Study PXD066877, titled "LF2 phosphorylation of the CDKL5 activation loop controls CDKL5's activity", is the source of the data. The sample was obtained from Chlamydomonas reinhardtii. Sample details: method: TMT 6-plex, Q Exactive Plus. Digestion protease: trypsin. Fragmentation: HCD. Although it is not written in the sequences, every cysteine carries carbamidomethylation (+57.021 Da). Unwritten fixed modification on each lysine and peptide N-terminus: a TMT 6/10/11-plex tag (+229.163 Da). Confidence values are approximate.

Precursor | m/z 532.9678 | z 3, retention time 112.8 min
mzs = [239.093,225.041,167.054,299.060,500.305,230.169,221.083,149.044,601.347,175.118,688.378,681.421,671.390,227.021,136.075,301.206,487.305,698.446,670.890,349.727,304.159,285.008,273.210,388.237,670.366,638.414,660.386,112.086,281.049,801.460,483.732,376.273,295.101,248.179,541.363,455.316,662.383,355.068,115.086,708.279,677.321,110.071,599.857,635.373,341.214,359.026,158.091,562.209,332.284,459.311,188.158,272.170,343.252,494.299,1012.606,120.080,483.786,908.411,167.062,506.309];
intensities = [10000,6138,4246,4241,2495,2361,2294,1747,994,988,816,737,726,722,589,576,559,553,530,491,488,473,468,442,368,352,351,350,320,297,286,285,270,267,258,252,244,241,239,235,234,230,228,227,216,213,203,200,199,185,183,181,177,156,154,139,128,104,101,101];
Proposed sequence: ASVNSLPKS(ph)R 99%
Mods: phosphorylation on S9
Formula: C60[13C]8H120N17[15N]2O22P
Monoisotopic mass: 1595.8802 Da
Mass error: +0.9 ppm
Intensity explained: 25%
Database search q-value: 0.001
Observed mass: 1595.882 Da
Order not shown by the fragments: P7-S9
Marked peaks: 112.086 = imm(R-NH3), 158.091 = y1-NH3, 175.118 = y1, 230.169 = intact tag, 273.210 = a1, 301.206 = b1, 349.727 = y4-H3PO4(2+), 388.237 = b2, 459.311 = a3, 487.305 = b3, 500.305 = p-H3PO4(3+), 599.857 = y9-H3PO4(2+), 601.347 = b4, 660.386 = a5, 670.366 = b5-H2O, 688.378 = b5, 698.446 = y4-H3PO4, 801.460 = b6, 1012.606 = y7-H3PO4